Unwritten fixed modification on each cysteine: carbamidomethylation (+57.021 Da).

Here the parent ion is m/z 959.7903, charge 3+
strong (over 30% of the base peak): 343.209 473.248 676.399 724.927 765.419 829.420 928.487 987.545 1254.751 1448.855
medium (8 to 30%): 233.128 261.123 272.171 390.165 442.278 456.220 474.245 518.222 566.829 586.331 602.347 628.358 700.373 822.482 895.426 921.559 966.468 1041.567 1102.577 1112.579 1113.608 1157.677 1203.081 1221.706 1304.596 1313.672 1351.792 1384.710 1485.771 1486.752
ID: DANDNSPVLESSPYEAFIVENLPGGSR [0.60]
Fragment matches:
mz,ion
473.248,y(5)
928.487,y(9)
829.420,y(8)
700.373,y(7)
1041.567,y(10)
456.220,y(5)-17
586.331,y(6)
390.165,PYE internal

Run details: Material from Mus musculus was analysed. Conditions of this sample: strain: GAN-KP gastric cancer cells; material: extracellular vesicles from conditioned medium. Enzyme: trypsin. The measurements were made on Q Exactive.